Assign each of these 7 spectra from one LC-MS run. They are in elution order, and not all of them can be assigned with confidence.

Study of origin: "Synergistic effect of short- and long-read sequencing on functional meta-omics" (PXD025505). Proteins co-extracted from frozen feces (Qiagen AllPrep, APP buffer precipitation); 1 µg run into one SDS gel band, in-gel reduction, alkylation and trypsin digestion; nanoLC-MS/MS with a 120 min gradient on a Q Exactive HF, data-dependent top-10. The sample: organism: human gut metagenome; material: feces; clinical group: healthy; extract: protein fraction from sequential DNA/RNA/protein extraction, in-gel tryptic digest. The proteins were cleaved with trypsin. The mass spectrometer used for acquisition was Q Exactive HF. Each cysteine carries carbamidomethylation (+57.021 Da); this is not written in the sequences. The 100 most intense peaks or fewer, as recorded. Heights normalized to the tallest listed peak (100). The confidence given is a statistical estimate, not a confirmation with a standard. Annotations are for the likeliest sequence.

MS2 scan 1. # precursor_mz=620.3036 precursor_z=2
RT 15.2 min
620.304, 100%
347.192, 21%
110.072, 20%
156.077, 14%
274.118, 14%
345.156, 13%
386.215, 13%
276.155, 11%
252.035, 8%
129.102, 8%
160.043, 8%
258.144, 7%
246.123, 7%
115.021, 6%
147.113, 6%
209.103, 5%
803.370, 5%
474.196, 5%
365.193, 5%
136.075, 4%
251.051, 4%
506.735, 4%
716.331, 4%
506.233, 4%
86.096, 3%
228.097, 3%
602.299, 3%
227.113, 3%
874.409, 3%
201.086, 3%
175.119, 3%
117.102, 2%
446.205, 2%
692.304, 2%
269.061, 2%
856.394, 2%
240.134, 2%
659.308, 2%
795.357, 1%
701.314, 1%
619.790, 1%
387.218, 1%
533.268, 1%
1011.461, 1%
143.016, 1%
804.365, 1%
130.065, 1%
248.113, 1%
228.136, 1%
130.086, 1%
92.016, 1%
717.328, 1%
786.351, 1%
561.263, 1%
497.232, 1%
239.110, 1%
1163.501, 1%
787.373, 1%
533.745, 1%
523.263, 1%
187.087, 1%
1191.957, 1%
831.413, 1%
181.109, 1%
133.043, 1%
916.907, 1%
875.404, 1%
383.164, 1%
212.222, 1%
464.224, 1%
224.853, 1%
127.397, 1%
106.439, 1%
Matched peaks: -
Possible sequences: no peptide assigned

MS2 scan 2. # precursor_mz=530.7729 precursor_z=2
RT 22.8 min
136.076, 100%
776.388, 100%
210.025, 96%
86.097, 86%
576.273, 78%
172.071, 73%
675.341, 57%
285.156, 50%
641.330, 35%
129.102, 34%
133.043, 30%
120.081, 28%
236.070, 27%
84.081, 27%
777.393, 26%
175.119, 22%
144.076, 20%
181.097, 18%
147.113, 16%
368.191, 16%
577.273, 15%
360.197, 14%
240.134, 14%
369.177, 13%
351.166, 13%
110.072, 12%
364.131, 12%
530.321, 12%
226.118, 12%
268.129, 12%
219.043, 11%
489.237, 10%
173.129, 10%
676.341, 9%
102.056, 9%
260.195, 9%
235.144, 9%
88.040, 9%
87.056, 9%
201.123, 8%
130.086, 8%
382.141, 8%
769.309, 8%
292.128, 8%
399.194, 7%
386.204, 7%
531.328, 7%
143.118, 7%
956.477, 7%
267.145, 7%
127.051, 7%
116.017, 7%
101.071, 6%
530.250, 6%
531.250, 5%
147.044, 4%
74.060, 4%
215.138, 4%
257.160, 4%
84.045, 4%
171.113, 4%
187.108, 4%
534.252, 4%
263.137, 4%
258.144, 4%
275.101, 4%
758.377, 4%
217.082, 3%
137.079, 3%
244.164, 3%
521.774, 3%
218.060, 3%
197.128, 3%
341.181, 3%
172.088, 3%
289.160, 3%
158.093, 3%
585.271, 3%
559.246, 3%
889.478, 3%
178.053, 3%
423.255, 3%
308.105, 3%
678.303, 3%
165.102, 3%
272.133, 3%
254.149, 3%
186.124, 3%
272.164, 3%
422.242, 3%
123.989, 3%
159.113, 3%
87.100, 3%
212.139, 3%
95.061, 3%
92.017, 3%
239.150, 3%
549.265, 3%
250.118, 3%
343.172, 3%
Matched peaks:
147.11: y1 +K
576.27: y4 +EYH
675.34: y5 +V
776.39: y6 +T
889.48: y7 +I
172.07: b2 +GN
285.16: b3 +I
386.20: b4 +T
129.10: y1-H2O
130.09: y1-NH3
559.25: y4-NH3
758.38: y6-H2O
267.15: b3-H2O
268.13: b3-NH3
368.19: b4-H2O
369.18: b4-NH3
144.08: a2
257.16: a3
521.77: prec-H2O++
173.13: internal TV-CO
197.13: internal IT-H2O
201.12: internal TV
215.14: internal IT
74.06: imm(T)
84.05: imm(E-H2O)
84.08: imm(K-NH3)
86.10: imm(L/I)
87.06: imm(N)
102.06: imm(E)
110.07: imm(H)
136.08: imm(Y)
87.10: imm(L/I) iso1
137.08: imm(Y) iso1
577.27: y4 iso1
676.34: y5 iso1
777.39: y6 iso1
Possible sequences:
1. GNITVEYHK (confidence 65%)
2. anything else (confidence 35%)

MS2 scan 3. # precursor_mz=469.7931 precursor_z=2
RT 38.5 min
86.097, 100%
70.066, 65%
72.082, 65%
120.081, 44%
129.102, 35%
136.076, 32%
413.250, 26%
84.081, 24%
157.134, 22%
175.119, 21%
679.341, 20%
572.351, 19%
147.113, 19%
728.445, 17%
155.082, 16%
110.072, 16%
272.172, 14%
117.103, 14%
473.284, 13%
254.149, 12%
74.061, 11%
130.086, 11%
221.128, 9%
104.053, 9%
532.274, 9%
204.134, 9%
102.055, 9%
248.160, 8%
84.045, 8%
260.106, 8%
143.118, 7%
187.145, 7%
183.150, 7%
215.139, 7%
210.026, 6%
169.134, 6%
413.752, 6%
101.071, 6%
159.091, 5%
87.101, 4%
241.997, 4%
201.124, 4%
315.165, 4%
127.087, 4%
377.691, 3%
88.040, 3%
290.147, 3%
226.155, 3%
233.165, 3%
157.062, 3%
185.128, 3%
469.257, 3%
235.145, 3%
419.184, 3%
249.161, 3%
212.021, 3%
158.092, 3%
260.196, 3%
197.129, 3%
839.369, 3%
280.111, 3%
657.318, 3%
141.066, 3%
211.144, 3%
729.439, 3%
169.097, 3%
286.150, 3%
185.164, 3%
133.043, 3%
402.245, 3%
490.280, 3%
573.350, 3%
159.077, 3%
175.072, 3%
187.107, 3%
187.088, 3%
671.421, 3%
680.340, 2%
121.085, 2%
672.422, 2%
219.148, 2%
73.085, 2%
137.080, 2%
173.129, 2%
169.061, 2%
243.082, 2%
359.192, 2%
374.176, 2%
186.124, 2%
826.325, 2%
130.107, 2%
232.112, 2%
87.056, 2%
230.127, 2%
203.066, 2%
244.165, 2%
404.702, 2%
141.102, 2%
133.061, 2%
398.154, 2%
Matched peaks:
175.12: y1 +R
402.25: y3 +VQ
473.28: y4 +A
572.35: y5 +V
671.42: y6 +V
728.45: y7 +G
413.25: y8++ +P
211.14: b2 +LP
158.09: y1-NH3
286.15: y2-NH3
183.15: a2
254.15: internal PGV
70.07: imm(P)
72.08: imm(V)
84.05: imm(Q-NH3)
86.10: imm(L/I)
101.07: imm(Q)
73.09: imm(V) iso1
87.10: imm(L/I) iso1
413.75: y8++ iso1
573.35: y5 iso1
Possible sequences:
1. LPGVVAVQR (confidence 95%)
Chemical formula: C42H75N13O11
Residues whose order the peaks leave open: V7-Q8

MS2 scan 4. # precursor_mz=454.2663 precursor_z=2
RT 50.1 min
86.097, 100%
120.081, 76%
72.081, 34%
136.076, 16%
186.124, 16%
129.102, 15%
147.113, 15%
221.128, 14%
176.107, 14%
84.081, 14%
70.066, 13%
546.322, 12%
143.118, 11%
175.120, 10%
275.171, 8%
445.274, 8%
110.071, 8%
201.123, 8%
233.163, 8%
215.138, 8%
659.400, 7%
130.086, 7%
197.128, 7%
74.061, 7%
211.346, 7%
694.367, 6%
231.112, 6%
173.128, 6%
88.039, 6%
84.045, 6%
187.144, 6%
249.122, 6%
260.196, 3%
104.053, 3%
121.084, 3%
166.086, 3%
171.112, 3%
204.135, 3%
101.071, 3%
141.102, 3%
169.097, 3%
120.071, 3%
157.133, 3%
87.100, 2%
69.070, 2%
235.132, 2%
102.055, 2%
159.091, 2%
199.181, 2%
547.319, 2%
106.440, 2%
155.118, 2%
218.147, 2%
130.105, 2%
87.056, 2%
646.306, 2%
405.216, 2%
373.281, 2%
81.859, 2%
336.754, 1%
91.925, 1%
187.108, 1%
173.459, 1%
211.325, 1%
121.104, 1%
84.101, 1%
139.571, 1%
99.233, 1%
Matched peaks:
147.11: y1 +K
204.14: y2 +G
275.17: y3 +A
445.27: y5 +GI
546.32: y6 +T
659.40: y7 +I
249.12: b2 +FT
129.10: y1-H2O
130.09: y1-NH3
186.12: y2-H2O
187.11: y2-NH3
231.11: b2-H2O
221.13: a2
143.12: internal GI-CO
171.11: internal GI
187.14: internal TI-CO
197.13: internal TI-H2O
215.14: internal TI
74.06: imm(T)
84.08: imm(K-NH3)
86.10: imm(L/I)
120.08: imm(F)
87.10: imm(L/I) iso1
121.08: imm(F) iso1
130.11: y1-H2O iso1
Possible sequences:
1. FTITGIAGK (confidence 90%)
Chemical formula: C42H70N10O12
Residues whose order the peaks leave open: F1-T2, G5-I6

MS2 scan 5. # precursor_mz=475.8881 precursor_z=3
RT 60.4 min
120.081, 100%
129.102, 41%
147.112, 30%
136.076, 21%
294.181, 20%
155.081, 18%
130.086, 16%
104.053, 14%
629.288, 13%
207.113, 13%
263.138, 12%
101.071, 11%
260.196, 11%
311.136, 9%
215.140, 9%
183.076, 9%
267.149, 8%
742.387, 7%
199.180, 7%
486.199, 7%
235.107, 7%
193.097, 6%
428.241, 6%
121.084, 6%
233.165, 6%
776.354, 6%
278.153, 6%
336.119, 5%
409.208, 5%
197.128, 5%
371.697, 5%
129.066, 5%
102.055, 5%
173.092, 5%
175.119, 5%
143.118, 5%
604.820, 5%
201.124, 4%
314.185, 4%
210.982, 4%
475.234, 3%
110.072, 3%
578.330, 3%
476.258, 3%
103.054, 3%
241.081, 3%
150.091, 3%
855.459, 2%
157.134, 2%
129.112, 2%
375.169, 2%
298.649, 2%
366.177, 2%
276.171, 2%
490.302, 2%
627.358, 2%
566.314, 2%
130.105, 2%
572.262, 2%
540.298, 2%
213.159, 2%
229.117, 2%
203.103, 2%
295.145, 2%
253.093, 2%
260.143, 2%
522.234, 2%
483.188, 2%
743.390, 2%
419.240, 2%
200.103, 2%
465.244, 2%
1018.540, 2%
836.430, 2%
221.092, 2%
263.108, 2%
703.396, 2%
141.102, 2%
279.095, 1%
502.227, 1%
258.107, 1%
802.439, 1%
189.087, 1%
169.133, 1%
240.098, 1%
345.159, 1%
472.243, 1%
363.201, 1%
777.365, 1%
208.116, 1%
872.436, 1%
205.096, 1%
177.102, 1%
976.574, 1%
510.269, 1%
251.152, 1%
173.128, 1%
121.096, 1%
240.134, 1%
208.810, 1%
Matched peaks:
147.11: y1 +K
294.18: y2 +F
409.21: y3 +D
572.26: y4 +Y
629.29: y5 +G
776.35: y6 +F
260.14: b2 +MK
375.17: b3 +D
522.23: b4 +F
129.10: y1-H2O
130.09: y1-NH3
276.17: y2-H2O
177.10: internal FG-CO
193.10: internal GY-CO
205.10: internal FG
221.09: internal GY
279.10: internal YD
336.12: internal GYD
483.19: internal FGYD
101.07: imm(Q)
104.05: imm(M)
120.08: imm(F)
136.08: imm(Y)
121.08: imm(F) iso1
130.11: y1-H2O iso1
Possible sequences:
1. MKDFQFGYDFK (confidence 99%)
Chemical formula: C68H92N14O18S
Residues whose order the peaks leave open: M1-K2

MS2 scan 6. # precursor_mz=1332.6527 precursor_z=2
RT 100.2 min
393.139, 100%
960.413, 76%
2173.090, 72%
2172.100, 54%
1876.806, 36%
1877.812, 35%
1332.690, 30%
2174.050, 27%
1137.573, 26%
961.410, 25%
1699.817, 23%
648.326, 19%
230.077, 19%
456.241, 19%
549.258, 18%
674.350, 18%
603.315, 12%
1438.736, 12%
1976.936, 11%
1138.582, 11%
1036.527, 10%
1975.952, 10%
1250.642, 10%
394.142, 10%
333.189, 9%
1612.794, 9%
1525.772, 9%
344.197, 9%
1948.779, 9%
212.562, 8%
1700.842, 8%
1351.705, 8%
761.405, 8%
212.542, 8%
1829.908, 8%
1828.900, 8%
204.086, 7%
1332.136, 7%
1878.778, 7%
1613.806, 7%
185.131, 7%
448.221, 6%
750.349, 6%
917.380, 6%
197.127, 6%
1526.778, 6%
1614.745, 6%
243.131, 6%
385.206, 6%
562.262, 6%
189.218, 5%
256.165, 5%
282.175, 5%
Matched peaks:
333.19: y3 +SAR
448.22: y4 +D
549.26: y5 +T
648.33: y6 +V
761.41: y7 +I
1036.53: y9 +FQ
1137.57: y10 +T
1250.64: y11 +L
1351.71: y12 +T
1438.74: y13 +S
1525.77: y14 +S
1612.79: y15 +S
1699.82: y16 +S
1828.90: y17 +E
1975.95: y18 +F
2172.10: y20 +PV
230.08: b2 +ND
393.14: b3 +Y
1332.14: prec++
197.13: internal VP
344.20: internal PVF
394.14: b3 iso1
1138.58: y10 iso1
1526.78: y14 iso1
1613.81: y15 iso1
1829.91: y17 iso1
2173.09: y20 iso1
Possible sequences:
1. NDYVPVFESSSSTLTFQIVTDSAR selected as M+1 (confidence 90%)
Chemical formula: C117H179N29O42
Residues whose order the peaks leave open: N1-D2, P5-V6, F16-Q17, S22-R24

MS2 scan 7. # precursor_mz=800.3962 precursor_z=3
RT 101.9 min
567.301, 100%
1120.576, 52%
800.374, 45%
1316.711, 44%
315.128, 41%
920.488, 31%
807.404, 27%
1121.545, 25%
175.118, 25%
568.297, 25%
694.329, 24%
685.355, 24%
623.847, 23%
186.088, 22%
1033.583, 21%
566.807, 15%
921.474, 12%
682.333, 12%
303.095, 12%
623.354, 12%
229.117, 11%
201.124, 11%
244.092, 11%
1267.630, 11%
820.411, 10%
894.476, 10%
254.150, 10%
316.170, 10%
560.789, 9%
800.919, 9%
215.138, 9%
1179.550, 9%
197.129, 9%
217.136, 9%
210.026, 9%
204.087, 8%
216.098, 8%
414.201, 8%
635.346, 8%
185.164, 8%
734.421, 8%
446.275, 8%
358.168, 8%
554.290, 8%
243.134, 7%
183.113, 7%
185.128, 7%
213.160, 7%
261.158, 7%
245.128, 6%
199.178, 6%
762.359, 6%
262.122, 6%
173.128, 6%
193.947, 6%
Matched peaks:
175.12: y1 +R
567.30: y5
682.33: y6 +D
894.48: y8 +LV
1120.58: y10 +PE
560.79: y10++
1267.63: y11 +F
186.09: b2 +AN
315.13: b3 +E
414.20: b4 +V
Possible sequences:
1. ANEVVEIFTEFPELVDPHTGR (confidence 90%)
Chemical formula: C108H163N27O35
Residues whose order the peaks leave open: A1-N2, V5-E10, P12-E13, L14-V15, P17-G20